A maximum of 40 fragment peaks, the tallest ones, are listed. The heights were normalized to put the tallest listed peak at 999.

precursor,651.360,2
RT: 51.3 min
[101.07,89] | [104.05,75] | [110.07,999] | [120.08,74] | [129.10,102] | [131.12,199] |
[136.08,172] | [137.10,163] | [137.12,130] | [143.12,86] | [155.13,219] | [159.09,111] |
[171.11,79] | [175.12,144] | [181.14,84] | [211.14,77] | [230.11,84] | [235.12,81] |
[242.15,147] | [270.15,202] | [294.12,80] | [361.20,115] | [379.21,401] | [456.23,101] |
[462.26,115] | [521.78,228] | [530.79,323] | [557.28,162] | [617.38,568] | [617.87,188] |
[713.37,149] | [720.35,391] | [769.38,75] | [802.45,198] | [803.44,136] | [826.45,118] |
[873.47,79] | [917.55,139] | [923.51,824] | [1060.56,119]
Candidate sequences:
- LQHPLGVTWDK(+8.01) (99%)
PTMs: a heavy SILAC label on K11
Monoisotopic mass: 1300.7019 Da
Explained intensity: 62%
Bonds covered: 8 of 10
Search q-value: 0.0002
Source protein: NHL repeat-containing protein 2 (NHLRC2, Q8NBF2)
Location: 474-484
Protein's organism: Homo sapiens
Marked peaks: Imm-H at 110.07 | y8 at 923.51 | b3 at 379.21 | y9(2+) at 530.79 | y9-18(2+) at 521.78 | y1 at 155.13 | y2 at 270.15 | y4 at 557.28 | y6 at 713.37 | b2 at 242.15 | y1-18 at 137.12 | y9 at 1060.56 | y7 at 826.45 | b3-18 at 361.20 | y8(2+) at 462.26 | Imm-W at 159.09 | y3 at 456.23 | Imm-Q at 101.07 | int(LG-28) at 143.12 | int(HP) at 235.12 | int(LG) at 171.11 | int(PL) at 211.14

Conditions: Taxon: Homo sapiens. Recorded for this sample: strain: SNU-16; material: cells; health: stomach cancer; fraction: fraction 6. Enzyme used for proteolysis: trypsin. How were the spectra acquired? On Q Exactive, using HCD.